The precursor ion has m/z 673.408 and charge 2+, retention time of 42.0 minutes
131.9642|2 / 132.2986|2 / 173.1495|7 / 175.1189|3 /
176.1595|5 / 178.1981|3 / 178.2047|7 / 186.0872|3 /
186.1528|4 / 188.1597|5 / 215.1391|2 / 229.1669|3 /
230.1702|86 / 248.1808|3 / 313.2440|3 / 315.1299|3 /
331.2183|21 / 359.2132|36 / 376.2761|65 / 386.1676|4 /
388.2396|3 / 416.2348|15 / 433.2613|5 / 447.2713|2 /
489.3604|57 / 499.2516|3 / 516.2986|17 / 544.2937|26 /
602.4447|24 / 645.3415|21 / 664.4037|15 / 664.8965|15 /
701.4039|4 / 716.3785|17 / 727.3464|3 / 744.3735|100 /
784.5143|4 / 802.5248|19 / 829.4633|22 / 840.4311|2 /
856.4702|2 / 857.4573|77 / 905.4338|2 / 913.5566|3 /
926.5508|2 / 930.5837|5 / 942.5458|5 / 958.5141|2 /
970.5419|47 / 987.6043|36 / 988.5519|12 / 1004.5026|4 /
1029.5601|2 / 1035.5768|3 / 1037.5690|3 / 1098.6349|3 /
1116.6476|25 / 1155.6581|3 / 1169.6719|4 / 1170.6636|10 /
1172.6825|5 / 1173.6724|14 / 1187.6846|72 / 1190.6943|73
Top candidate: [TMT6plex]-EGQEAILK[TMT6plex] (prob. 99%)
Modified residues: a TMT 6/10/11-plex tag on the N-terminus and a TMT 6/10/11-plex tag on K8
Share of listed intensity explained: 69%
Observed mass: 1344.801 Da
Interpreted peaks: 186.0872 -> internal GQ, 230.1702 -> tag ion, 315.1299 -> internal GQE, 331.2183 -> a1, 359.2132 -> b1, 376.2761 -> y1, 386.1676 -> internal GQEA, 388.2396 -> a2, 416.2348 -> b2, 489.3604 -> y2, 516.2986 -> a3, 544.2937 -> b3, 602.4447 -> y3, 664.4037 -> p-H2O²⁺, 664.8965 -> p-NH3²⁺, 716.3785 -> a5, 727.3464 -> b5-NH3, 744.3735 -> b5, 784.5143 -> y5-H2O, 802.5248 -> y5, 829.4633 -> a6, 840.4311 -> b6-NH3, 857.4573 -> b6, 913.5566 -> y6-NH3, 930.5837 -> y6, 942.5458 -> a7, 970.5419 -> b7, 987.6043 -> y7

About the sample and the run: Organism of origin: Mus musculus. Recorded for this sample: run type: fraction series; material: liver; genotype: Hlcs floxed; time: 24 h fasted; tmt mix: eGFP-injected control and iCre-injected Hlcs liver knockout; fraction: 17. Digestion of the proteins employed trypsin. Acquired on Orbitrap Fusion Lumos with HCD.